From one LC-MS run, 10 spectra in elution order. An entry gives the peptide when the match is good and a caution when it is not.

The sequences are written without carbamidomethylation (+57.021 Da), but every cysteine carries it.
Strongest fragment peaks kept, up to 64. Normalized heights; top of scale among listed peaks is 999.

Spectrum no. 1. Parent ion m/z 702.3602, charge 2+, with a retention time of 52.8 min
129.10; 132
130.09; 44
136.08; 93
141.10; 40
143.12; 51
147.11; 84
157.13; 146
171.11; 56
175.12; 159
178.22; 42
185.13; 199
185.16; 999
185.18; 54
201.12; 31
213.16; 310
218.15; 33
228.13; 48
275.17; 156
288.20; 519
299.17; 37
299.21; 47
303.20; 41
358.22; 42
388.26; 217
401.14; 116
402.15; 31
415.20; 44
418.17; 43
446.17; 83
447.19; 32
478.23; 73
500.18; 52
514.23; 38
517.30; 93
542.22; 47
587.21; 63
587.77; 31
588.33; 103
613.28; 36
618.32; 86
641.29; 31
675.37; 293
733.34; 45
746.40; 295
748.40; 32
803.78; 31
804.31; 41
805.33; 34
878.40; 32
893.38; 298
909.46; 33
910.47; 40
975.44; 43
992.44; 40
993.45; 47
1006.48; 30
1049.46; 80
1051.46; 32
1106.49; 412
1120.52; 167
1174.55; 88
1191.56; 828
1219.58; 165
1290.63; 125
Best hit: LVAD[-18.0106]NYASAELGAK
Certainty: strong
Mods: dehydration on D4 | Mass error: -2.4 ppm | Intensity explained: 56% | Precursor neutral mass: 1402.706 Da
Peak assignments:
  147.11 y(1)
  218.15 y(2)
  275.17 y(3)
  388.26 y(4)
  517.30 y(5)
  588.33 y(6)
  675.37 y(7)
  746.40 y(8)
  909.46 y(9)
  1120.52 y(11)
  1191.56 y(12)
  1290.63 y(13)
  213.16 b(2)
  129.10 y(1)-18
  130.09 y(1)-17
  201.12 y(2)-17
  1006.48 y(10)-17
  587.77 y(12)-17(2+)
  478.23 b(5)-17
  641.29 b(6)-17
  185.16 a(2)
  143.12 internal VA-28
  171.11 internal VA
  446.17 internal AD[-18.0106]NY
  136.08 immonium Y

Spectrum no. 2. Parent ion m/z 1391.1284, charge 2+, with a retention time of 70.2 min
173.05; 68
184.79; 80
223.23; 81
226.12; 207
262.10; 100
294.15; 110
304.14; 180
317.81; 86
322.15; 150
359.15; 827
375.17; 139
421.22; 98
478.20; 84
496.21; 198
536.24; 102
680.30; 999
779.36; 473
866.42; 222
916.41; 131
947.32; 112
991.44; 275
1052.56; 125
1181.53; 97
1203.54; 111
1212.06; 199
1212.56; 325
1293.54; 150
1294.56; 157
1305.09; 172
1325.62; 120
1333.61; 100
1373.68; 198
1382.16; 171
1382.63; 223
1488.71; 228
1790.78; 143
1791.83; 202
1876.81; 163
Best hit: ATPYNYPVPVRDDGNMPDVPSHPQD
Certainty: strong
Mods: none | Mass error: -2.8 ppm | Intensity explained: 70% | Precursor neutral mass: 2780.242 Da
Peak assignments:
  262.10 y(2)
  359.15 y(3)
  496.21 y(4)
  680.30 y(6)
  779.36 y(7)
  991.44 y(9)
  1293.54 y(12)
  1305.09 y(23)(2+)
  1373.68 b(12)
  1488.71 b(13)
  1212.06 b(22)(2+)
  478.20 y(4)-18
  1203.54 b(22)-17(2+)
  1382.63 precursor-17(2+)
  226.12 internal PQ
  304.14 internal PSH-18
  322.15 internal PSH
  375.17 internal PYN
  421.22 internal VPSH
  1212.56 b(22)(2+) iso1

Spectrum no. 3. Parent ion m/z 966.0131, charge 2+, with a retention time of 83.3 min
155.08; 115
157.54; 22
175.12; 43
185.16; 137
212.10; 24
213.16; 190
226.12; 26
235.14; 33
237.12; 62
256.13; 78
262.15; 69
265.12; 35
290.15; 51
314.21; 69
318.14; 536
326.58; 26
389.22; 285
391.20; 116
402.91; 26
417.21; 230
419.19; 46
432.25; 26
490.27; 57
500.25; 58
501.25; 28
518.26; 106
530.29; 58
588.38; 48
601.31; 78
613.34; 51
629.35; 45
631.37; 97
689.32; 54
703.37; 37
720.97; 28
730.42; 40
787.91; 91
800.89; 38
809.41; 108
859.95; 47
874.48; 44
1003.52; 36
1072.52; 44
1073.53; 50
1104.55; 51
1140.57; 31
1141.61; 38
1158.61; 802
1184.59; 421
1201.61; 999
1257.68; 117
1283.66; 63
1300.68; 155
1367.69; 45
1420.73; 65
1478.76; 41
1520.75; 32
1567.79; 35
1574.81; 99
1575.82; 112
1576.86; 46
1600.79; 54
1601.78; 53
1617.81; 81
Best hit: LVTPGYVPTEQ[+0.9840]DVLRSR
Certainty: moderate
Runners-up: LVTPGYVPTEQDVLR[+0.9840]SR - very weak
The fragments leave the site open.
Precursor neutral mass: 1930.012 Da
Peak assignments (best match):
  175.12 y(1)
  262.15 y(2)
  874.48 y(7)
  1003.52 y(8)
  1104.55 y(9)
  1201.61 y(10)
  601.31 y(10)(2+)
  1300.68 y(11)
  1520.75 y(13)
  1617.81 y(14)
  809.41 y(14)(2+)
  859.95 y(15)(2+)
  213.16 b(2)
  314.21 b(3)
  730.42 b(7)
  1184.59 y(10)-17
  1283.66 y(11)-17
  1600.79 y(14)-17
  800.89 y(14)-17(2+)
  613.34 b(6)-18
  185.16 a(2)
  155.08 internal PG
  256.13 internal TPG
  318.14 internal PGY
  417.21 internal PGYV
  419.19 internal TPGY

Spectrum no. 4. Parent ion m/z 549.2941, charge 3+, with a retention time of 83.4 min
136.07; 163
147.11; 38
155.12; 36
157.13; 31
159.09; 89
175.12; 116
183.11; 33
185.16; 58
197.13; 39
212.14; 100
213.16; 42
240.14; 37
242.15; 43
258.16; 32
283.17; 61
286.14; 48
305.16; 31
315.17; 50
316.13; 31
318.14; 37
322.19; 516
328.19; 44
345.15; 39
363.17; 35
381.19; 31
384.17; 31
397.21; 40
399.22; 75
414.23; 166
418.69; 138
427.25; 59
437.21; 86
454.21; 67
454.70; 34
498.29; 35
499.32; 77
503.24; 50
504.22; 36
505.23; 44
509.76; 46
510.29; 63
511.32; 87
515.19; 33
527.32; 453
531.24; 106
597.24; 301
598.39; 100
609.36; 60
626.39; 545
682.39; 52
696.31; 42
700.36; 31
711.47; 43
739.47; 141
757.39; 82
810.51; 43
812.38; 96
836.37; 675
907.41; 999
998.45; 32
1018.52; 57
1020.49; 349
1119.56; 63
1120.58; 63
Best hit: KADVIVLAGT[-18.0106]VCDFR
Certainty: strong
Mods: dehydration on T10 | Mass error: -3.2 ppm | Intensity explained: 76% | Precursor neutral mass: 1644.860 Da
Peak assignments:
  175.12 y(1)
  322.19 y(2)
  437.21 y(3)
  597.24 y(4)
  696.31 y(5)
  836.37 y(7)
  418.69 y(7)(2+)
  907.41 y(8)
  454.21 y(8)(2+)
  1020.49 y(9)
  1119.56 y(10)
  315.17 b(3)
  414.23 b(4)
  527.32 b(5)
  626.39 b(6)
  739.47 b(7)
  810.51 b(8)
  305.16 y(2)-17
  183.11 b(2)-17
  397.21 b(4)-17
  510.29 b(5)-17
  609.36 b(6)-17
  499.32 a(5)
  598.39 a(6)
  185.16 internal VI-28
  213.16 internal VI
  240.14 internal GT[-18.0106]V
  242.15 internal LAG
  286.14 internal ADV
  328.19 internal DVI
  399.22 internal ADVI
  427.25 internal DVIV

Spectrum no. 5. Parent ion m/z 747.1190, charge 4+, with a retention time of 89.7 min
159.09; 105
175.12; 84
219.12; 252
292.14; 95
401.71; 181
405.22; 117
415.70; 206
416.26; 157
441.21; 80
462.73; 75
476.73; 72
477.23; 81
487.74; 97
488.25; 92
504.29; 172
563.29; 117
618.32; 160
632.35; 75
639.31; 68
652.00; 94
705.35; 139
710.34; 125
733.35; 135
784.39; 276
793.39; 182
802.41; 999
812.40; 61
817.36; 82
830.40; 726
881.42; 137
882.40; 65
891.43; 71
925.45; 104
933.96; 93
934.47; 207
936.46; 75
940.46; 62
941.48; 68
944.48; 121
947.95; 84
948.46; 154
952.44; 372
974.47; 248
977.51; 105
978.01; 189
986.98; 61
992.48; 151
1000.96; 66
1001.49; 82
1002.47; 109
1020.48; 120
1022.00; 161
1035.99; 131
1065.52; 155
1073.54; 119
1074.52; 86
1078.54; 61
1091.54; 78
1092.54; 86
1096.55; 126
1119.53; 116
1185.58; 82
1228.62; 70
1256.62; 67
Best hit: GPHLVQSDGTVPFWAHAGNAIPS[+27.9949]SDQIR
Certainty: moderate
Runners-up: GPHLVQSDGTVPFWAHAGNAIPSS[+27.9949]DQIR - very weak
The fragments leave the site open.
Precursor neutral mass: 2984.447 Da
Peak assignments (best match):
  175.12 y(1)
  416.26 y(3)
  618.32 y(5)
  733.35 y(6)
  830.40 y(7)
  415.70 y(7)(2+)
  1185.58 y(11)
  1256.62 y(12)
  947.95 y(17)(2+)
  944.48 y(26)(3+)
  292.14 b(3)
  405.22 b(4)
  504.29 b(5)
  632.35 b(6)
  891.43 b(9)
  992.48 b(10)
  1091.54 b(11)
  1022.00 b(20)(2+)
  1078.54 b(21)(2+)
  812.40 y(7)-18
  974.47 b(10)-18
  487.74 b(10)-18(2+)
  1073.54 b(11)-18
  1074.52 b(11)-17
  639.31 internal PFWAH
  710.34 internal PFWAHA
  159.09 immonium W
  1092.54 b(11) iso1

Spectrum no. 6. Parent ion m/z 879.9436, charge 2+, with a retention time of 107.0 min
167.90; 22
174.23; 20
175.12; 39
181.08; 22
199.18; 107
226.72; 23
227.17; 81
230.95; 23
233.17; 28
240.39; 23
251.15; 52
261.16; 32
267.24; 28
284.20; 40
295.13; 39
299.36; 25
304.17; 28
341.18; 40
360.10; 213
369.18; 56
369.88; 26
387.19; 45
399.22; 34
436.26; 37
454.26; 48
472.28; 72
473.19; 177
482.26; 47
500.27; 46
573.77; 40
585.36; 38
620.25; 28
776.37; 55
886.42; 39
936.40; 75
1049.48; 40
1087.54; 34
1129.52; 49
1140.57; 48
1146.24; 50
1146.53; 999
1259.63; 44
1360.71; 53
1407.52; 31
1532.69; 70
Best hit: LLGS[+27.9949]TIPLCSAQWER
Certainty: strong
Mods: formylation on S4 | Mass error: -2.5 ppm | Intensity explained: 60% | Precursor neutral mass: 1757.873 Da
Peak assignments:
  175.12 y(1)
  304.17 y(2)
  776.37 y(6)
  936.40 y(7)
  1049.48 y(8)
  1146.53 y(9)
  573.77 y(9)(2+)
  1259.63 y(10)
  1532.69 y(13)
  227.17 b(2)
  284.20 b(3)
  399.22 b(4)
  500.27 b(5)
  1129.52 y(9)-17
  482.26 b(5)-18
  199.18 a(2)
  472.28 a(5)
  387.19 internal LGS[+27.9949]T

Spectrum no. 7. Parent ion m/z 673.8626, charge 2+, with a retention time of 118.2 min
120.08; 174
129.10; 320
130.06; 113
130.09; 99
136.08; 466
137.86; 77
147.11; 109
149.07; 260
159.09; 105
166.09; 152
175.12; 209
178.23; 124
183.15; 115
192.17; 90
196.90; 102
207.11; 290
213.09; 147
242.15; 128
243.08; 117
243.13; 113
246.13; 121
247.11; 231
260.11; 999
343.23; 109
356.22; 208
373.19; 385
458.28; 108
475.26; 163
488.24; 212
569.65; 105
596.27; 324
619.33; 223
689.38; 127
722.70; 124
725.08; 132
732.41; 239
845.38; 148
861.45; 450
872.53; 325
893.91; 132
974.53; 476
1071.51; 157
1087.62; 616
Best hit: MQLLEIIT[+27.9949]TEK
Certainty: weak
Runners-up: MQLLEIITT[+27.9949]EK - weak
The fragments leave the site open.
Precursor neutral mass: 1345.711 Da
Peak assignments (best match):
  147.11 y(1)
  619.33 y(5)
  732.41 y(6)
  861.45 y(7)
  974.53 y(8)
  1087.62 y(9)
  260.11 b(2)
  373.19 b(3)
  129.10 y(1)-18
  130.09 y(1)-17
  488.24 y(4)-18
  243.08 b(2)-17
  242.15 internal QL
  243.13 internal LE
  356.22 internal LLE

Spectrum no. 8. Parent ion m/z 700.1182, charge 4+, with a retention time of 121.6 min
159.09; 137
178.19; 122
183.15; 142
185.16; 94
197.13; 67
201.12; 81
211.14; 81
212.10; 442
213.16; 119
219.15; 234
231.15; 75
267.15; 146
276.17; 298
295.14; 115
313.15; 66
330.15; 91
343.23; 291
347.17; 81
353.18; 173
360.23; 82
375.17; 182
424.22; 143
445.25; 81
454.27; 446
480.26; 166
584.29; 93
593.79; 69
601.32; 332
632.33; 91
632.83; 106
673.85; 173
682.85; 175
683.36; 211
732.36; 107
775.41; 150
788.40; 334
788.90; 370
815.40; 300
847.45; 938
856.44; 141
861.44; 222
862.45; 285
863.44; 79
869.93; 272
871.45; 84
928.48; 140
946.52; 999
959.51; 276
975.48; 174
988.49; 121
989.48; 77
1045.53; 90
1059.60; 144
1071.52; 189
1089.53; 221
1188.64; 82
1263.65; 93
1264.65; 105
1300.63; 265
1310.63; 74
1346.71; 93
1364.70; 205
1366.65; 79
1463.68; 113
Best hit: FKPSYVHSFGLTPNYIVFVET[+27.9949]PVK
Certainty: weak
Precursor neutral mass: 2796.444 Da
Peak assignments:
  343.23 y(3)
  601.32 y(5)
  847.45 y(7)
  946.52 y(8)
  1059.60 y(9)
  276.17 b(2)
  1263.65 b(11)
  632.33 b(11)(2+)
  1364.70 b(12)
  682.85 b(12)(2+)
  788.40 b(14)(2+)
  869.93 b(15)(2+)
  454.27 y(4)-18
  584.29 y(5)-17
  683.36 y(6)-17
  353.18 b(6)-17(2+)
  673.85 b(12)-18(2+)
  185.16 internal IV-28
  197.13 internal PV
  212.10 internal PN
  213.16 internal IV
  313.15 internal TPN
  360.23 internal IVF
  375.17 internal PNY
  632.83 b(11)(2+) iso1
  788.90 b(14)(2+) iso1
  1264.65 b(11) iso1

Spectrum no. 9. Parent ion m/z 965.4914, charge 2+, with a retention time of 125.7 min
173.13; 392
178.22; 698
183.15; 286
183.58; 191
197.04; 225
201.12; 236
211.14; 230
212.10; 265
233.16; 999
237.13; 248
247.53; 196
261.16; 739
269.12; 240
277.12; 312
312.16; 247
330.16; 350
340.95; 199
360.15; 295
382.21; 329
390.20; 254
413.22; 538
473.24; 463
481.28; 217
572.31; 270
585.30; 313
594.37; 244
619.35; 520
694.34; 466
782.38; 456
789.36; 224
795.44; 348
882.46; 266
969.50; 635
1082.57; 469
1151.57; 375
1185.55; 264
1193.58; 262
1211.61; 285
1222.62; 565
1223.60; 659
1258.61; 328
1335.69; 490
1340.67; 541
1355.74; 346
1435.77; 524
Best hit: LFETVEELSSPLTAHVTG
Certainty: very strong
Mods: none | Mass error: -2.5 ppm | Intensity explained: 43% | Precursor neutral mass: 1928.968 Da
Peak assignments:
  413.22 y(4)
  585.30 y(6)
  795.44 y(8)
  882.46 y(9)
  969.50 y(10)
  1082.57 y(11)
  1211.61 y(12)
  1340.67 y(13)
  261.16 b(2)
  390.20 b(3)
  473.24 b(4)-18
  572.31 b(5)-18
  233.16 a(2)
  312.16 internal ETV-18
  330.16 internal ETV
  619.35 internal PLTAHV

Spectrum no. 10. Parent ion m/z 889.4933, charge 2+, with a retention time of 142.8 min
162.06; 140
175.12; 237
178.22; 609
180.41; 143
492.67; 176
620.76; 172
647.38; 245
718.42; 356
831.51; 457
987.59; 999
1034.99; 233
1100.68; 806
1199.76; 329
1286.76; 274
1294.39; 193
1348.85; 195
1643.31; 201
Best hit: SFADASVLGVLAPYVLR
Certainty: strong
Mods: none | Mass error: -3.0 ppm | Intensity explained: 59% | Precursor neutral mass: 1776.972 Da
Peak assignments:
  175.12 y(1)
  647.38 y(5)
  718.42 y(6)
  831.51 y(7)
  987.59 y(9)
  1100.68 y(10)
  1199.76 y(11)

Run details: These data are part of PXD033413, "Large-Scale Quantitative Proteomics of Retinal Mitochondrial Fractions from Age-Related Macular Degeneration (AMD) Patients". The sample derives from Homo sapiens. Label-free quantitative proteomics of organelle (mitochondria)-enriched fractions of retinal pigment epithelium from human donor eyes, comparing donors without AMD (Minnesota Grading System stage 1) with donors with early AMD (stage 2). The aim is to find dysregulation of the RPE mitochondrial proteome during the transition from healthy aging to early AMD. RPE pellets freeze/thawed, differential centrifugation to organelle-enriched fraction; surfactant cocktail extraction, precipitation, on-pellet tryptic digestion; nano-LC (65 cm C18, 180 min) Orbitrap Fusion Lumos DDA, HCD, 240k MS1 (IonStar label-free). The sample: material: retinal pigment epithelium, organelle-enriched fraction; clinical group: early AMD (Minnesota Grading System stage 2). Protease used: trypsin. The measurements were made on Orbitrap Fusion Lumos.